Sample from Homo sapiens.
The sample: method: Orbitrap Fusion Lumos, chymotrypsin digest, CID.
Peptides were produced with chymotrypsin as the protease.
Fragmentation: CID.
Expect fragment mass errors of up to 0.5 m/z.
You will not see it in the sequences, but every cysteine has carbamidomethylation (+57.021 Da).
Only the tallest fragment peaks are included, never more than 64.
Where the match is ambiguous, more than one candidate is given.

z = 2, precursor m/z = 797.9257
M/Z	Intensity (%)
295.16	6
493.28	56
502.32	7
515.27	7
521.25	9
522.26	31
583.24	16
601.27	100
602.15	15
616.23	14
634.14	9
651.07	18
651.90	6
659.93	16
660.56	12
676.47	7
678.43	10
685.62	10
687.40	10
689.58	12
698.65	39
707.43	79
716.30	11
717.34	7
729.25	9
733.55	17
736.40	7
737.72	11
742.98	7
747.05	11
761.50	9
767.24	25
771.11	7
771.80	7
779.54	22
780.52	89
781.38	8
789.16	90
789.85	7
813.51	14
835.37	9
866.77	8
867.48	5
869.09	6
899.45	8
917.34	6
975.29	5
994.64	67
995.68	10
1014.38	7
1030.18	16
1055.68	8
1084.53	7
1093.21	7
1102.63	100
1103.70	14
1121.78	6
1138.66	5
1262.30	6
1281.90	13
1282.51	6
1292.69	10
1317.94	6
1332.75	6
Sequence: ERTVDKSTGKPTLY (very high)
Modified residues: none | Molecular formula: C69H115N19O24 | Monoisotopic mass: 1593.8362 Da | Termini: one end was not made by the enzyme
Peak identities: y2 295.16, y4 493.28, b5-H2O 583.24, b5 601.27, b5 13C 602.15, b12++ 651.07, y6 678.43, b13++ 707.43, y13++ 733.55, y7-H2O 761.50, y7 779.54, parent-H2O++ 789.16, b8-H2O 899.45, y9 994.64, y9 13C 995.68, b10-H2O 1084.53, b10 1102.63, b10 13C 1103.70, y12-NH3 1292.69